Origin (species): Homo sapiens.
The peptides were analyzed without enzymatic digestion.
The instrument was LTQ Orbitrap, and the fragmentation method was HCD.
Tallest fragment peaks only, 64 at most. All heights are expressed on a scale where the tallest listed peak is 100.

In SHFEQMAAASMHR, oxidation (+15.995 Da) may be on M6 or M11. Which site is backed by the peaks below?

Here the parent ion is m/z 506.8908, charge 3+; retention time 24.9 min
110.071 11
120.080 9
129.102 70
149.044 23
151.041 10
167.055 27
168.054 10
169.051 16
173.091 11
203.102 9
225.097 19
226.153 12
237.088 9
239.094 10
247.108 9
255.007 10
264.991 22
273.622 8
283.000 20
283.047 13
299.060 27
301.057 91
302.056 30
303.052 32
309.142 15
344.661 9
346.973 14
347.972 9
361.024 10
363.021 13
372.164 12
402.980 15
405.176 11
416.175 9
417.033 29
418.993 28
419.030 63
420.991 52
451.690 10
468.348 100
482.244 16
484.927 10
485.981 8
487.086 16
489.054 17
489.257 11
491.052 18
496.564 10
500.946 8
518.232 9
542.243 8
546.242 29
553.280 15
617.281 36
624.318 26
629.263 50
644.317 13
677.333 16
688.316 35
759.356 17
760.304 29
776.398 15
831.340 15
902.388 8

The modified site is M11, giving SHFEQMAAASM(+15.99)HR. It is M11, and not M6, that fits y4 at 546.242, y5 at 617.281 and y6 at 688.316.

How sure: 98%
Fragment matches: 110.071 -> imm. H; 120.080 -> imm. F; 225.097 -> b2; 273.622 -> y4++; 309.142 -> y5++; 344.661 -> y6++; 372.164 -> b3; 405.176 -> internal FEQ; 416.175 -> b7++; 451.690 -> b8++; 482.244 -> y4-CH4SO; 546.242 -> y4; 553.280 -> y5-CH4SO; 617.281 -> y5; 624.318 -> y6-CH4SO; 629.263 -> b5; 688.316 -> y6; 759.356 -> y7; 760.304 -> b6; 831.340 -> b7; 902.388 -> b8